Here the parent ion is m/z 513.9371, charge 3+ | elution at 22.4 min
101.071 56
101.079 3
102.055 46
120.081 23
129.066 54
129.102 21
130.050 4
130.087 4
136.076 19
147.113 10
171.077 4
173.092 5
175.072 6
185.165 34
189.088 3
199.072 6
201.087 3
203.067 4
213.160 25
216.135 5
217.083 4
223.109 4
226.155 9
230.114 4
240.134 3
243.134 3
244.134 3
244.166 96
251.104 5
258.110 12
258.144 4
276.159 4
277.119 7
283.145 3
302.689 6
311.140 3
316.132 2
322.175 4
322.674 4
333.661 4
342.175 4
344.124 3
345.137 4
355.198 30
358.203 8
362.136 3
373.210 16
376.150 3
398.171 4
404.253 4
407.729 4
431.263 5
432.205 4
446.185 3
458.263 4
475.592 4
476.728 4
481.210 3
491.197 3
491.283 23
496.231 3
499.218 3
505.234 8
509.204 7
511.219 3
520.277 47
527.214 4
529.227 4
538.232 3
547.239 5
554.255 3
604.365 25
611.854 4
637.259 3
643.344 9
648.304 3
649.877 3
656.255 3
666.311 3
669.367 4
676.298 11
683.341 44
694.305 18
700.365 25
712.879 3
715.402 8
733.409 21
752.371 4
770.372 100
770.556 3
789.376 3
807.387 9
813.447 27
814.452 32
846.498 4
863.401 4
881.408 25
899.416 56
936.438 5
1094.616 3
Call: DSDKTFLELSKEK [0.99]
Elemental formula: C67H110N16O25
Calculated monoisotopic mass: 1538.7828 Da
Share of listed intensity explained: 25%
Cleavages seen: 12 of 12
Protein's organism: Cellulophaga lytica
Precursor neutral mass: 1538.789 Da
Order not shown by the fragments: none
Peaks accounted for:
102.055,imm(E)
120.081,imm(F)
129.102,y1-H2O
130.087,y1-NH3
147.113,y1
175.072,a2
203.067,b2
258.144,y2-H2O
276.159,y2
302.689,y5(2+)
358.203,y6-H2O(2+)
404.253,y3
446.185,b4
475.592,y12(3+)
491.283,y4
529.227,b5-H2O
547.239,b5
604.365,y5
611.854,y10(2+)
666.311,a6
669.367,y11(2+)
676.298,b6-H2O
694.305,b6
712.879,y12(2+)
715.402,y6-H2O
733.409,y6
789.376,b7-H2O
807.387,b7
846.498,y7
936.438,b8
1094.616,y9
Probably mixed in: GAESYFEPK [z=2] - b2 129.066, y2 244.166, b3 258.110, y3 373.210, y4 520.277, y5 683.341, y6 770.372, y7 899.416

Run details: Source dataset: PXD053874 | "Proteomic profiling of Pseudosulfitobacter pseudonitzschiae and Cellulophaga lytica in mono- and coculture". Species in the dataset: Cellulophaga lytica and Pseudosulfitobacter pseudonitzschiae. Conditions of this sample: material: cells from agar colonies; medium: RMAR agar (1.2% agar). enzyme=trypsin. Precursors were fragmented using HCD; instrument: Orbitrap Exploris 480.